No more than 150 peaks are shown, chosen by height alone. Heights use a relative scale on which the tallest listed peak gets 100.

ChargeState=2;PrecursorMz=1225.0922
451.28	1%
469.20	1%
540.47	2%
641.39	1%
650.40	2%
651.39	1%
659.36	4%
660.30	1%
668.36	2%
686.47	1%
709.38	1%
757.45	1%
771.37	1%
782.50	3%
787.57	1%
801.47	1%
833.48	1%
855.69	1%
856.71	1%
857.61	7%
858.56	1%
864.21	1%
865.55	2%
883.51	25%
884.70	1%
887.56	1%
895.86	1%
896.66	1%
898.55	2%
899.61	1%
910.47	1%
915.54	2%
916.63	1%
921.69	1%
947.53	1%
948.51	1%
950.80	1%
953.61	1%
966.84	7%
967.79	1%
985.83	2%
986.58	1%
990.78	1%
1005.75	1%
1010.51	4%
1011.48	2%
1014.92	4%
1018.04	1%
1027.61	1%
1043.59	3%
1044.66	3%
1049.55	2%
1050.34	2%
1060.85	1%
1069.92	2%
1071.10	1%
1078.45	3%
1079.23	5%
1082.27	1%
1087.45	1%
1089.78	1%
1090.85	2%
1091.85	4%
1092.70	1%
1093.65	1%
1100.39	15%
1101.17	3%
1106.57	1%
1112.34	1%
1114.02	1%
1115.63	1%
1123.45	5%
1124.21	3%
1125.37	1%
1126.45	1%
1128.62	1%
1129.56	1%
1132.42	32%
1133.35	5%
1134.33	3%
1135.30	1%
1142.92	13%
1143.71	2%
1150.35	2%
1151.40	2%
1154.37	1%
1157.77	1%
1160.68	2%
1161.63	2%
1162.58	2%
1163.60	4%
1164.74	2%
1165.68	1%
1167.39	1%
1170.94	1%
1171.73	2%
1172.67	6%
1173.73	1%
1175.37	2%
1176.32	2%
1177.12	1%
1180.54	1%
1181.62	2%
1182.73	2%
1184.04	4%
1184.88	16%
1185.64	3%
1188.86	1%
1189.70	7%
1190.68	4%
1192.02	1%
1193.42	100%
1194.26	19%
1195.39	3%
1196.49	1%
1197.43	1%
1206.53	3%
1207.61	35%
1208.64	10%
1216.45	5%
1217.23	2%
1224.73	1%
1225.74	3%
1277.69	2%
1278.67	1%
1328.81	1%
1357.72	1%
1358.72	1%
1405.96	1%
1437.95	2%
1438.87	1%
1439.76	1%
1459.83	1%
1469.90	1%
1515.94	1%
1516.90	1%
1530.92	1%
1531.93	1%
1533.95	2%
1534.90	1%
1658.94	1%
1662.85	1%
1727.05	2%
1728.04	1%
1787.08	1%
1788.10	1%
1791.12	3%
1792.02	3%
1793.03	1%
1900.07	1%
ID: ADTQKDKEQKRMAQQLQQQM(ox) - confident
Mods: oxidation on M20 | Chemical formula: C98H169N33O36S2 | Calculated monoisotopic mass: 2448.1849 Da | Error: -6.2 ppm | Share of listed intensity explained: 13% | Measured neutral mass: 2448.170 Da | Peptide ends: one end was not made by the enzyme
Fragment matches: 659.36 b6, 660.30 b6 iso1, 1132.42 y18²⁺, 1142.92 b19²⁺, 1172.67 b10, 1173.73 b10 iso1, 1189.70 y19²⁺, 1277.69 y10, 1278.67 y10 iso1

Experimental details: The material is from Homo sapiens. The study asks how phosphorylation controls the stability of the RNA-binding protein CELF1 during epithelial-to-mesenchymal transition of breast epithelial cells. GFP-tagged CELF1 was expressed in MCF-10A cells treated with TGF-beta and the proteasome inhibitor MG-132, pulled down with GFP-trap, gel-purified and digested separately with trypsin or chymotrypsin to map post-translational modification sites. Conditions of this sample: strain: MCF-10A; material: cells, GFP-CELF1 immunoprecipitate gel band; genotype: overexpression of GFP-tagged wild-type CELF1; extract: chymotrypsin digest. Proteolytic enzyme: chymotrypsin. Spectra from Orbitrap Fusion Lumos, fragmentation method CID. MS2 resolution: low (0.5 m/z tolerance).